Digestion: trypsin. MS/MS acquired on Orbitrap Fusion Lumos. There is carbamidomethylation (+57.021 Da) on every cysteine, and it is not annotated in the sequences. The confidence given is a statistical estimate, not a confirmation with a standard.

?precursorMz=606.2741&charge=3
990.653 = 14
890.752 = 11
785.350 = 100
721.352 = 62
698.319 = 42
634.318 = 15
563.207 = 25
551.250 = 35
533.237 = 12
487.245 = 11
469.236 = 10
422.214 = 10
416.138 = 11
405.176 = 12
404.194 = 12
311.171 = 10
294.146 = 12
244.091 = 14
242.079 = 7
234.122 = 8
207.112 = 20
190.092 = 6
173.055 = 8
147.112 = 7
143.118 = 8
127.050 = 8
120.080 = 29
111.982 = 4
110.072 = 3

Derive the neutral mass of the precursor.
The m/z less the proton mass (1.00728), all multiplied by 3, is 1815.800 Da.

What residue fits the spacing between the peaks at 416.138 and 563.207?
Observed difference: 147.069. Matching residue: phenylalanine (F). Residue mass: 147.068.

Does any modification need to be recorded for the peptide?
Yes; oxidation on M15.

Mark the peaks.
147.112 (y1+), 294.146 (y2+), 422.214 (y3+), 551.250 (y4+), 698.319 (y5+), 785.350 (y6+), 173.055 (b2+), 416.138 (b4+), 563.207 (b5+), 404.194 (y3-H2O+), 405.176 (y3-NH3+), 533.237 (y4-H2O+), 634.318 (y5-CH4SO+), 721.352 (y6-CH4SO+), 244.091 (internal EN), 120.080 (immonium F)

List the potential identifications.
* GDENFIADGLSFEQM(+15.99)K (0.99)

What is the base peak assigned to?
m/z 785.350 is labelled y6+, which refers to the last 6 residues (SFEQMK), charge 1+.

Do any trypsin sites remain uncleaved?
Zero missed sites.

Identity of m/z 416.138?
The m/z 416.138 peak is b4+, meaning the first 4 residues (GDEN), charge 1+.

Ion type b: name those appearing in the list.
b2, b4 and b5.